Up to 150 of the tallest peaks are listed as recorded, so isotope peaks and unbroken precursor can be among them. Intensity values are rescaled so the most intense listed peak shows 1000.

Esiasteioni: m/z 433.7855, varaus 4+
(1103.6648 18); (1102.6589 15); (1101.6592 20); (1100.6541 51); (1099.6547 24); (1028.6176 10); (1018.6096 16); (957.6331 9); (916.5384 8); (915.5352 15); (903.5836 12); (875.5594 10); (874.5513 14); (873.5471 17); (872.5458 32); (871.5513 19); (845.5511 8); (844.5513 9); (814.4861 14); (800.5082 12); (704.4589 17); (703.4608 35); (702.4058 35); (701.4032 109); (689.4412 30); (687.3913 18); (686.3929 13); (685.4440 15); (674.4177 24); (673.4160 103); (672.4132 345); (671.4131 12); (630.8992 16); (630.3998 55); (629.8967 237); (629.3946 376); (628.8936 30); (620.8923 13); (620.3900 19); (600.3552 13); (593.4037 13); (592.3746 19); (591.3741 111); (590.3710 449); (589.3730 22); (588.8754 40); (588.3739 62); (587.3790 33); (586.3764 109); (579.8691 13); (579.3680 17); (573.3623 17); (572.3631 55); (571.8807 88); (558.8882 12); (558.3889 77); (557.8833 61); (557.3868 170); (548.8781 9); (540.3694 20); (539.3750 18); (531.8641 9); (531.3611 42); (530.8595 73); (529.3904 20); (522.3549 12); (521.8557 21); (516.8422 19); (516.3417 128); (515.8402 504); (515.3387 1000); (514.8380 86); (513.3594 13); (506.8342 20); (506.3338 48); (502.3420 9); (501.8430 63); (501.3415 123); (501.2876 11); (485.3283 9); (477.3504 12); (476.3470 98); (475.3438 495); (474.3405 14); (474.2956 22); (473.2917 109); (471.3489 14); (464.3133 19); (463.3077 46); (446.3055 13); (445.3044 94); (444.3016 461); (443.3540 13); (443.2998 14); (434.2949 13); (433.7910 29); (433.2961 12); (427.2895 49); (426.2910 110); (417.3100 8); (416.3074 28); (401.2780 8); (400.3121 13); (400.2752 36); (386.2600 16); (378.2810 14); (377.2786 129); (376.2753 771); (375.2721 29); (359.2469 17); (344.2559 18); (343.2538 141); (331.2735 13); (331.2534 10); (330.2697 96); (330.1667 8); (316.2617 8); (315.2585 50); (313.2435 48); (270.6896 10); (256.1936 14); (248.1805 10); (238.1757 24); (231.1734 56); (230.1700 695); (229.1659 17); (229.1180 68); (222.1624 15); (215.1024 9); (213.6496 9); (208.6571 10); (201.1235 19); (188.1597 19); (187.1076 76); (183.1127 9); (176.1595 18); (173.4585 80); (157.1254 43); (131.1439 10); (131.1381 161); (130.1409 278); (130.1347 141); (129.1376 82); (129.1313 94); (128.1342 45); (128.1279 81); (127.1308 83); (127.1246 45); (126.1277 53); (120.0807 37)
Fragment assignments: [(376.28, "y_1 +K(+229.16)"), (475.34, "y_2 +V"), (238.18, "y_2++"), (590.37, "y_3 +D"), (703.46, "y_4 +L"), (530.86, "y_5++ +K(+229.16)"), (588.37, "y_6++ +D"), (343.25, "b_1 +(+229.16)-L"), (444.30, "b_2 +T"), (557.39, "b_3 +L"), (672.41, "b_4 +D"), (515.34, "b_5++ +K(+229.16)"), (571.88, "b_6++ +L"), (629.39, "b_7++ +D"), (359.25, "y_1-NH3"), (572.36, "y_3-H2O"), (685.44, "y_4-H2O"), (521.86, "y_5-H2O++"), (579.37, "y_6-H2O++"), (426.29, "b_2-H2O"), (539.38, "b_3-H2O"), (506.33, "b_5-H2O++"), (620.39, "b_7-H2O++"), (315.26, "a_1"), (416.31, "a_2"), (529.39, "a_3"), (187.11, "internal DV-CO"), (201.12, "internal LD-CO"), (215.10, "internal DV"), (229.12, "internal LD"), (330.17, "internal TLD"), (443.35, "internal K(+229.16)L-CO"), (471.35, "internal K(+229.16)L"), (473.29, "internal DK(+229.16)"), (586.38, "internal LDK(+229.16)"), (701.40, "internal DK(+229.16)LD"), (230.17, "intact tag"), (126.13, "reporter"), (127.12, "reporter"), (127.13, "reporter"), (128.13, "reporter"), (128.13, "reporter"), (129.13, "reporter"), (129.14, "reporter"), (130.13, "reporter"), (130.14, "reporter"), (131.14, "reporter"), (131.14, "reporter"), (231.17, "intact tag 13C"), (316.26, "a_1 13C"), (344.26, "b_1 13C"), (377.28, "y_1 13C"), (378.28, "y_1 13C2"), (417.31, "a_2 13C"), (445.30, "b_2 13C"), (446.31, "b_2 13C2"), (474.30, "internal DK(+229.16) 13C"), (476.35, "y_2 13C"), (477.35, "y_2 13C2"), (506.83, "b_5-H2O++ 13C"), (515.84, "b_5++ 13C"), (516.34, "b_5++ 13C2"), (516.84, "b_5++ 13C3"), (522.35, "y_5-H2O++ 13C"), (531.36, "y_5++ 13C"), (531.86, "y_5++ 13C2"), (558.39, "b_3 13C"), (573.36, "y_3-H2O 13C"), (579.87, "y_6-H2O++ 13C"), (587.38, "internal LDK(+229.16) 13C"), (588.88, "y_6++ 13C"), (589.37, "y_6++ 13C2"), (591.37, "y_3 13C"), (592.37, "y_3 13C2"), (620.89, "b_7-H2O++ 13C"), (629.90, "b_7++ 13C"), (630.40, "b_7++ 13C2"), (630.90, "b_7++ 13C3"), (673.42, "b_4 13C"), (674.42, "b_4 13C2"), (702.41, "internal DK(+229.16)LD 13C"), (704.46, "y_4 13C")]
Putative IDs:
- (+229.16)-LTLDK(+229.16)LDVK(+229.16): high, 99%
Chemical formula: C71[13C]12H145N14[15N]3O21 | Bonds covered: 8 of 8 | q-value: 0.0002 | From protein: Phosphoglycerate kinase 1 (PGK1, P00558) | Protein positions: 7-15

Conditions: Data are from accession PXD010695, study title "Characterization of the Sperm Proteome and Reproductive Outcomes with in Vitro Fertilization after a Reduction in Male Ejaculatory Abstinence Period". Organism of origin: Homo sapiens. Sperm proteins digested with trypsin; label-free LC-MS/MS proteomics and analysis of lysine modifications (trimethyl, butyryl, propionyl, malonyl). Sample details: material: sperm from semen; clinical group: normal. The proteins had been digested by trypsin. The fragmentation method was HCD, and the measurements were made on Orbitrap Fusion.